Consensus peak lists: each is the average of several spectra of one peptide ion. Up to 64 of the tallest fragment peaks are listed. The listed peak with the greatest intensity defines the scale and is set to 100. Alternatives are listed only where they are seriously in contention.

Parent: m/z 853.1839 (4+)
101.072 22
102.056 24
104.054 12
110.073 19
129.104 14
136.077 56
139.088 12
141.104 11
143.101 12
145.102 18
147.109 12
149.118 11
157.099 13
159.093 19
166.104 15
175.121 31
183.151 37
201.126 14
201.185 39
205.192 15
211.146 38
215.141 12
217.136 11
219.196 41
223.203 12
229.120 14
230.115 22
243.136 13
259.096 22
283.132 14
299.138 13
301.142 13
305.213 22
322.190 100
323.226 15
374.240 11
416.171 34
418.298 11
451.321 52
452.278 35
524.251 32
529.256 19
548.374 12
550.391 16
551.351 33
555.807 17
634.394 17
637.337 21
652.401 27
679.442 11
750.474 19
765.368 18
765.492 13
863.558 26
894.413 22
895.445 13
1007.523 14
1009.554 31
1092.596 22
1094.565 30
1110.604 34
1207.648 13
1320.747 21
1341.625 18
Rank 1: [iTRAQ8plex]-FVTLEDTPLIGVTQSYSC[Carbamidomethyl]SLEQISDFR (confidence 0.99)
Formula: C144[13C]7H237N36[15N]O50S | Theoretical neutral mass: 3408.7066 Da | Bonds covered: 15 of 26 | Organism: Escherichia coli | Order not fixed by the main ion series: E5-D6, I10-Y16, S17-C18, L20-Q22, S24-D25
Ion assignments:
101.072 22 imm(Q)
102.056 24 imm(E)
104.054 12 ?
110.073 19 ?
129.104 14 internal-GV-CO
136.077 56 imm(Y)
139.088 12 ?
141.104 11 ?
143.101 12 ?
145.102 18 ?
147.109 12 ?
149.118 11 ?
157.099 13 internal-GV
159.093 19 ?
166.104 15 ?
175.121 31 y(1)
183.151 37 internal-PL-CO
201.126 14 internal-VT
201.185 39 ?
205.192 15 ?
211.146 38 internal-PL
215.141 12 internal-TL
217.136 11 ?
219.196 41 ?
223.203 12 ?
229.120 14 ?
230.115 22 internal-TQ
243.136 13 internal-LE
259.096 22 ?
283.132 14 ?
299.138 13 ?
301.142 13 ?
305.213 22 tag ion
322.190 100 y(2)
323.226 15 ?
374.240 11 ?
416.171 34 ?
418.298 11 ?
451.321 52 ?
452.278 35 b(1)
524.251 32 y(4)
529.256 19 ?
548.374 12 ?
550.391 16 ?
551.351 33 b(2)
555.807 17 ?
634.394 17 b(3)-H2O
637.337 21 y(5)
652.401 27 b(3)
679.442 11 ?
750.474 19 ?
765.368 18 ?
765.492 13 b(4)
863.558 26 ?
894.413 22 ?
895.445 13 ?
1007.523 14 y(8)
1009.554 31 b(6)
1092.596 22 b(7)-H2O
1094.565 30 y(9)
1110.604 34 b(7)
1207.648 13 b(8)
1320.747 21 b(9)
1341.625 18 y(11)

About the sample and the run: Taxonomy: Escherichia coli. Ions fragmented via HCD.